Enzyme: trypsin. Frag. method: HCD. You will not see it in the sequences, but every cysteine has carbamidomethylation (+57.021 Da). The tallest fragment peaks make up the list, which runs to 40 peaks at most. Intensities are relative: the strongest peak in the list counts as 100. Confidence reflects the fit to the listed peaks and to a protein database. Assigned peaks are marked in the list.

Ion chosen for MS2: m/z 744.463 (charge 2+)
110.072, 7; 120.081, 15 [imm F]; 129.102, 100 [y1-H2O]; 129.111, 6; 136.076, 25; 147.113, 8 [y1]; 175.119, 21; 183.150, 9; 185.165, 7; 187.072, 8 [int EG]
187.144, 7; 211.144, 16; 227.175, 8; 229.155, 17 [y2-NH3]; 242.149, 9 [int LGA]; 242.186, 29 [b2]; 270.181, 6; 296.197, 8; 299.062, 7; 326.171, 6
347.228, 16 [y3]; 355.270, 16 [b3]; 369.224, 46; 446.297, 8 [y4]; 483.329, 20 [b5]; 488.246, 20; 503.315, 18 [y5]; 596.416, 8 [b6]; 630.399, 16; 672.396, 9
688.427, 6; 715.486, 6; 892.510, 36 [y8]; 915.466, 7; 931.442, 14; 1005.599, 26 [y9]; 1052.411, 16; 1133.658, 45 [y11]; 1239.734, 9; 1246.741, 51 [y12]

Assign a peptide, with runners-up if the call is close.
* LKLGAIFLEGVTVK, 99%

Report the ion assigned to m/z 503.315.
At m/z 503.315 the ion is y5, which denotes the last 5 residues (GVTVK), charge 1+.

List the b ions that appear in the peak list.
b2, b3, b5 and b6.